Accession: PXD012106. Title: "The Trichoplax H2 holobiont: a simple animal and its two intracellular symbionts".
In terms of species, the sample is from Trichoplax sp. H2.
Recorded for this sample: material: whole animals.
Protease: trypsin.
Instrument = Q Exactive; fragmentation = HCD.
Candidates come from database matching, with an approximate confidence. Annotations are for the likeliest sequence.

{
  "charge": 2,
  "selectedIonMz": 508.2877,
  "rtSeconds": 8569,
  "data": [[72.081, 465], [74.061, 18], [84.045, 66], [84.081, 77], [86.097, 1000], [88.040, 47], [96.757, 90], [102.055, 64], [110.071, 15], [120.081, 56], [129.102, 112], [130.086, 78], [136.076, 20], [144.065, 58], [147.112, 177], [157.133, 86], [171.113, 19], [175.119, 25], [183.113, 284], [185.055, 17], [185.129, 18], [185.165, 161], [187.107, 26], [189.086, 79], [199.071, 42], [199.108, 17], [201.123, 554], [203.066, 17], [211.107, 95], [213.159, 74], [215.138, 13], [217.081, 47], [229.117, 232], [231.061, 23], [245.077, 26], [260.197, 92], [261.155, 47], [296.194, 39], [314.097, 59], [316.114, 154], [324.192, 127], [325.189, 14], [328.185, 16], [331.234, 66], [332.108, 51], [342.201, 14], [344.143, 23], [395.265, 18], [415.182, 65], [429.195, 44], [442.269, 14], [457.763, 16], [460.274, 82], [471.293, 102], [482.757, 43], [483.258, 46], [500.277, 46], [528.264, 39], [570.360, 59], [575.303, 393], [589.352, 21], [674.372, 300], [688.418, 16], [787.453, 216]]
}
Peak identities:
m/z 86.097: immonium L/I
m/z 201.123: a2
m/z 72.081: immonium V
m/z 575.303: y5
m/z 674.372: y6
m/z 229.117: b2
m/z 787.453: y7
m/z 147.112: y1
m/z 185.165: int(VL-CO)
m/z 316.114: int(DEA)
m/z 324.192: b3-H2O
m/z 129.102: y1-H2O
m/z 211.107: b2-H2O
m/z 260.197: y2
m/z 157.133: int(AI-CO)
m/z 460.274: y4
m/z 130.086: y1-NH3
m/z 84.081: immonium K-NH3
m/z 213.159: int(VL)
m/z 331.234: y3
m/z 84.045: immonium E-H2O
m/z 415.182: int(VDEA)
m/z 102.055: a1
m/z 217.081: int(DE-CO)
m/z 88.040: immonium D
m/z 429.195: int(DEAI)
m/z 245.077: int(DE)
m/z 344.143: int(VDE)
m/z 185.129: int(AI)
m/z 328.185: int(LVD)
m/z 442.269: y4-H2O
m/z 342.201: b3
Candidate peptides:
1. EVLVDEAIK - 99%
Molecular formula: C45H78N10O16
Calculated monoisotopic mass: 1014.5597 Da
Precursor error: +1.1 ppm
Intensity explained: 78%
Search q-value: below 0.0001
Protein match: Probable enoyl-CoA hydratase, mitochondrial (TRIADDRAFT_52223, B3RM37)
Position in protein: 230-238
Neutral mass: 1014.561 Da
Residues whose order the peaks leave open: E1-V2